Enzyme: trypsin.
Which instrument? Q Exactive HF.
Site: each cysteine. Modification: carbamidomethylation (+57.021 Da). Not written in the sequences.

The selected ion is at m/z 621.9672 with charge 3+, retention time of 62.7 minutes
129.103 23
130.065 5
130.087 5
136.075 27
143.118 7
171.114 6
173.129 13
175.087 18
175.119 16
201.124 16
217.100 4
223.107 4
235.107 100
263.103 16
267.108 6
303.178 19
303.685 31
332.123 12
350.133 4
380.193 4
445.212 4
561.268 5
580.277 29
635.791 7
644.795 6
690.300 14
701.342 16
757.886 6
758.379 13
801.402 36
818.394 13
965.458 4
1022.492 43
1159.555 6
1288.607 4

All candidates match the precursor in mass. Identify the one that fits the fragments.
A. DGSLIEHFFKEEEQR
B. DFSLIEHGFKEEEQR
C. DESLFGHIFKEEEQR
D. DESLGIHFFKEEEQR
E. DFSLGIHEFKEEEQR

It's B: DFSLIEHGFKEEEQR. b and y ions matched: 6 for A, 16 for B, 6 for C, 6 for D and 11 for E.

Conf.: 99%
Interpreted peaks: {"y1": 175.12, "y2": 303.18, "y4": 561.27, "y5": 690.30, "y6": 818.39, "y7": 965.46, "y8": 1022.49, "y9": 1159.56, "y9²⁺": 580.28, "y10": 1288.61, "y10²⁺": 644.80, "y11²⁺": 701.34, "y12²⁺": 757.89, "y13²⁺": 801.40, "b2": 263.10, "b3": 350.13, "y10-H2O²⁺": 635.79, "b3-H2O": 332.12, "b4-H2O": 445.21, "a2": 235.11, "int SL-CO": 173.13, "int SL": 201.12, "int EH": 267.11, "int IEH": 380.19}